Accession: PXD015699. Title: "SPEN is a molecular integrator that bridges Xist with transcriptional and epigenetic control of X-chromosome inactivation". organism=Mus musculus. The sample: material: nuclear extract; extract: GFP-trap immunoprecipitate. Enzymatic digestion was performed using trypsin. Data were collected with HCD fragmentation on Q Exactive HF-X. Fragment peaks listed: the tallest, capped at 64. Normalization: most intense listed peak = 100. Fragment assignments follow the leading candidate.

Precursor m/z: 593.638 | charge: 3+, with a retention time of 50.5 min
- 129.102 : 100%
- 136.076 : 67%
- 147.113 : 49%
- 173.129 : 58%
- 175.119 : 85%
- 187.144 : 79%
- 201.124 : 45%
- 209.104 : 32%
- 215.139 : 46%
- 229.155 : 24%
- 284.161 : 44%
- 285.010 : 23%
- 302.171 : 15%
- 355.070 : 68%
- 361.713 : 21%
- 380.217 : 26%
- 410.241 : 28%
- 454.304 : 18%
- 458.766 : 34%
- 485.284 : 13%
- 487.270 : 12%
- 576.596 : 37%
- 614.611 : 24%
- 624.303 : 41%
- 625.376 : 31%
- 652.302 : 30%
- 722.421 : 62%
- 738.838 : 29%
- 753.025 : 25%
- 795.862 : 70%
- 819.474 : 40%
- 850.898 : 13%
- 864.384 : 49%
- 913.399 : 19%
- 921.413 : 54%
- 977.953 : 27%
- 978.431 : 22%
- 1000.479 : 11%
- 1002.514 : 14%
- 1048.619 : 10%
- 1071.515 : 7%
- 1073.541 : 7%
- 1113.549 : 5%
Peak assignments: y1 147.113; y7 722.421; y7 2+ 361.713; y8 819.474; y8 2+ 410.241; y9 2+ 458.766; y1-H2O 129.102; y2-NH3 229.155
Sequences that fit:
1. TTIEESAMPPPPPQGVK: 90%
Modified residues: none
Chemical formula: C78H127N19O26S
Backbone bonds with an ion: 4 of 16
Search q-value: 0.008
From protein: Double-strand-break repair protein rad21 homolog (Rad21, Q61550)
Position in protein: 465-481
Organism: Mus musculus